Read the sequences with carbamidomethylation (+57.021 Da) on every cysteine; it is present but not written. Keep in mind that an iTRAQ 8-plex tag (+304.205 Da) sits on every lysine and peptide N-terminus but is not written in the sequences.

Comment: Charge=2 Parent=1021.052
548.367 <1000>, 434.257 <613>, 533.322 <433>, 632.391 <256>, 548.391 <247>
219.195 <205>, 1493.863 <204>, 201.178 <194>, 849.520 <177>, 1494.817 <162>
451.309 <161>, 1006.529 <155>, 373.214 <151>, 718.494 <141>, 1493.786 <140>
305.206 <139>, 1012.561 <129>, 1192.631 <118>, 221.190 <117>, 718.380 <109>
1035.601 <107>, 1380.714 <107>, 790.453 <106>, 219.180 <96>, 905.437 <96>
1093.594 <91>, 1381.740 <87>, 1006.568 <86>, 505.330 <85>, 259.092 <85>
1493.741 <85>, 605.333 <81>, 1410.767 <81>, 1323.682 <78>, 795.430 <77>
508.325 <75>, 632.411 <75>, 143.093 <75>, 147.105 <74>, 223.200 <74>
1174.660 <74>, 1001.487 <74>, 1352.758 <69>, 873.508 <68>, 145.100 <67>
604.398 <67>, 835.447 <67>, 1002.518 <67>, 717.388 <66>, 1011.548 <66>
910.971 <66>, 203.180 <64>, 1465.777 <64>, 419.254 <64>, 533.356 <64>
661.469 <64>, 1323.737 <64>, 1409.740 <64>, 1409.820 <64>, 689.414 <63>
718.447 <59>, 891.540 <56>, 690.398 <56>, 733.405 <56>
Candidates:
  EVVGTTDSVMGLPK - 99%
Formula: C75[13C]14H153N21[15N]2O28S
Calculated monoisotopic mass: 2040.1387 Da
Source protein: Maf-like protein (Ahy_A03g010149, A0A445DLB3)
Precursor neutral mass: 2040.089 Da
Order not fixed by the main ion series: T6-D7, S8-V9, P13-K14
Ions assigned: 548.367 y2; 434.257 b1; 533.322 b2; 632.391 b3; 849.520 y5; 1006.529 b7; 1493.786 b12; 1012.561 prec-NH3^2; 1192.631 b9; 1035.601 y7; 1380.714 b11; 790.453 b5; 505.330 a2; 1323.682 b10; 1352.758 y10; 873.508 b6-H2O; 604.398 a3; 1465.777 a12; 1409.740 y11; 689.414 b4

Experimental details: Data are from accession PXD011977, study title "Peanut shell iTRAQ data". The sample comes from Arachis hypogaea. Cleaved with trypsin. These spectra were measured on TripleTOF 5600.